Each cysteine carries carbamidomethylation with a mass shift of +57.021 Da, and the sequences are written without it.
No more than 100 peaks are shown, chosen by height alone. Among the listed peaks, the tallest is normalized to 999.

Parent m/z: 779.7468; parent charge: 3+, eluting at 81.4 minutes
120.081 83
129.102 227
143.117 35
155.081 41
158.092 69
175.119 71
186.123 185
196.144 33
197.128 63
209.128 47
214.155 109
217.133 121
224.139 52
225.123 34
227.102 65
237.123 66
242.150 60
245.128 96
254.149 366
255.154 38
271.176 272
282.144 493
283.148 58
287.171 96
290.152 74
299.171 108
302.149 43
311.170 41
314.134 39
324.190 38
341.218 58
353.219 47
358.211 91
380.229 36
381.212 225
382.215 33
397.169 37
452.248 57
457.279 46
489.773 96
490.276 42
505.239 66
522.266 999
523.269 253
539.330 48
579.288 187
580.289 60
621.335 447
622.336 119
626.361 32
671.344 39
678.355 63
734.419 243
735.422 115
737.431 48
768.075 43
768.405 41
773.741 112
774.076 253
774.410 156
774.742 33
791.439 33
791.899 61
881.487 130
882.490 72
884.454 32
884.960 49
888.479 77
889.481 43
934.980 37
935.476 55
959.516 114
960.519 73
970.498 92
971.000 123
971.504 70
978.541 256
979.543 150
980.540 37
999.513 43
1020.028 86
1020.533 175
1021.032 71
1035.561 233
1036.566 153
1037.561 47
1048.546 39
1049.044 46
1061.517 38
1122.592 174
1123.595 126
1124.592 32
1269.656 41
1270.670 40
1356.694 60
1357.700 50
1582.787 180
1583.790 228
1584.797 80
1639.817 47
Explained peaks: none made
What it could be: none found
Precursor neutral mass: 2336.219 Da

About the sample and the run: Species sampled: Triticum aestivum. Sample conditions: material: leaf. The enzyme used for digestion was trypsin. Source instrument: Orbitrap Fusion.